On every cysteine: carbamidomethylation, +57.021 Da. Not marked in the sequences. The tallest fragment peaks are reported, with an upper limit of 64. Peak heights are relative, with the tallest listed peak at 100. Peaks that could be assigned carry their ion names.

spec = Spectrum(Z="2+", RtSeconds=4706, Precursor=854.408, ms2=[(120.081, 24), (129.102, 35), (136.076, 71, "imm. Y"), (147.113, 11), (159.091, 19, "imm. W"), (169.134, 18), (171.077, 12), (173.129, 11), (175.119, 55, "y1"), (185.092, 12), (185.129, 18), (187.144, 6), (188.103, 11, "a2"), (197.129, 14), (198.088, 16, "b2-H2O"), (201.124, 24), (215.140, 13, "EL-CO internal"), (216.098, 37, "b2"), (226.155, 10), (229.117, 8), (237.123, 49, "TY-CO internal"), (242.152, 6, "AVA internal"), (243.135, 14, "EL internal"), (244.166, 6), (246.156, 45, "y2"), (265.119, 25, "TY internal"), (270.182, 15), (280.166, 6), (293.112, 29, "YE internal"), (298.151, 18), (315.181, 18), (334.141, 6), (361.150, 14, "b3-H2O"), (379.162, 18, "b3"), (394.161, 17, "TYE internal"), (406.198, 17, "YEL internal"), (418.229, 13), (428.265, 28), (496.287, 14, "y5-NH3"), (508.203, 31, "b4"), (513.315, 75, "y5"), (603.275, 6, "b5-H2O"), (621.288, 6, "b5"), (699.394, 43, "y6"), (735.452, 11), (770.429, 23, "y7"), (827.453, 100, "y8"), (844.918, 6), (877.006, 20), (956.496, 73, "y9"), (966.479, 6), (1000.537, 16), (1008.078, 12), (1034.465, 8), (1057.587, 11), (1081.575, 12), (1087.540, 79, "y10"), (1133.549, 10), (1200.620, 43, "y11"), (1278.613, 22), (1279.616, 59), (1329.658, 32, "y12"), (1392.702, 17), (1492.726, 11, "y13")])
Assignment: NTYELMEGAWPAVAR
ID confidence: very likely, 90%
Calculated monoisotopic mass: 1706.8086 Da
Bonds covered: 11 of 14
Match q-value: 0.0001
Source protein: RibD domain protein (MXAN_1801, Q1DBC6)
Observed mass: 1706.801 Da
Stretches of unproven order: N1-T2, P11-V13

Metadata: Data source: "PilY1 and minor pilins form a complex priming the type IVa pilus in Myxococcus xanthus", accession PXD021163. The specimen is from Myxococcus xanthus DK 1622. Sample conditions: strain: DK1622 derivative. Cleaved with trypsin. Spectrometer: Q Exactive.